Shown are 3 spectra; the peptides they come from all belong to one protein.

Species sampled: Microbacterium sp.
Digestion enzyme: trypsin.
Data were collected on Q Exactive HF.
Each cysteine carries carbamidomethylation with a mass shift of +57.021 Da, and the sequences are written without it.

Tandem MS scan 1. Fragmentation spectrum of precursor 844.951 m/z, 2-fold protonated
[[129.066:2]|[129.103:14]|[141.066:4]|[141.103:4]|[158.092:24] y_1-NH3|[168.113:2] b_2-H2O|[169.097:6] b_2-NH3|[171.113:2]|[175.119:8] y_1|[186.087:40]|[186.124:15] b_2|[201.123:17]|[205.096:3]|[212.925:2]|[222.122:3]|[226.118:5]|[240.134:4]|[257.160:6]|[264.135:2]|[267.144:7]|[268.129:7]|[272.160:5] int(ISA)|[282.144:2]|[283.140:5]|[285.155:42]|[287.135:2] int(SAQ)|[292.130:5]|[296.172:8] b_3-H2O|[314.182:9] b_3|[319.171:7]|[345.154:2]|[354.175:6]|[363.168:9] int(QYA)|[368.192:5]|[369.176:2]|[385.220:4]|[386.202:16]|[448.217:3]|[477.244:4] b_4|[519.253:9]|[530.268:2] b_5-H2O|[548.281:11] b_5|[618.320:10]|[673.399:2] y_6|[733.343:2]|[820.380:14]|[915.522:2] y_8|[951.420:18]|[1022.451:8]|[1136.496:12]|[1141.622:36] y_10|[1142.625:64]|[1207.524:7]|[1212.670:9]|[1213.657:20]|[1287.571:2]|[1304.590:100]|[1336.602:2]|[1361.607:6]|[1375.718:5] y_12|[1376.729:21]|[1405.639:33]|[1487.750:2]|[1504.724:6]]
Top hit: GKQYAPEEISAQVLR
Match probability: 99%
Other candidates: none
Another precursor seems to contribute: NAVTPANAMSDVAESGR, charge 2, m/z 845.40; its peaks: b_2 186.087, b_3 285.155, y_3 319.171, b_4 386.202, y_4 448.217, y_5 519.253, y_6 618.320, y_7 733.343, y_8 820.380, y_9 951.420, y_10 1022.451, y_11 1136.496, y_13 1304.590, y_14 1405.639

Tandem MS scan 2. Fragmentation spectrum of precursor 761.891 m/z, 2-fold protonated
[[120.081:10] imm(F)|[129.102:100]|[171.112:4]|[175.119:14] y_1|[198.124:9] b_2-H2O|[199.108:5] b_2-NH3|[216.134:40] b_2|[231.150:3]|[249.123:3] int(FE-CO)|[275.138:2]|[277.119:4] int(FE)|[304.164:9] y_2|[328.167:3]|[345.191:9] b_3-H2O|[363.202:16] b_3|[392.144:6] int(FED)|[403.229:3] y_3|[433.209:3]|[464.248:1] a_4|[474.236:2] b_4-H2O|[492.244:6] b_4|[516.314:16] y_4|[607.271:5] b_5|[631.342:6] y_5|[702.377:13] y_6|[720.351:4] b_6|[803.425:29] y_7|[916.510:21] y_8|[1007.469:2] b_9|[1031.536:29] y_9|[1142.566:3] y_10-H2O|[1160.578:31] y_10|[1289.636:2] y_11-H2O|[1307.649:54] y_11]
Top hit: SKFEDLTADLVER
Match probability: 99%
Other candidates: none

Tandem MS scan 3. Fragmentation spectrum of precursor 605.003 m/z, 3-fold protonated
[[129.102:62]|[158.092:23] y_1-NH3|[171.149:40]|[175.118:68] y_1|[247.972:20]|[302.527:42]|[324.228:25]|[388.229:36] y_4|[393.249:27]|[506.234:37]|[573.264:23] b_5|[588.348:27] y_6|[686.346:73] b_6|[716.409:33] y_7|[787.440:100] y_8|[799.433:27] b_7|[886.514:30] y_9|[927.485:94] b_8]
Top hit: ERTGELLQVAQSLAAAR
Match probability: 99%
Other candidates: none

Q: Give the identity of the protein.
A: Chaperone protein DnaK (dnaK_1, A0A4Y4B509, Microbacterium maritypicum).

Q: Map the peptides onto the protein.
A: GKQYAPEEISAQVLR (105-119), SKFEDLTADLVER (296-308), ERTGELLQVAQSLAAAR (581-597).

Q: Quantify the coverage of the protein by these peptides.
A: Together they cover 45 out of 621 residues (7%).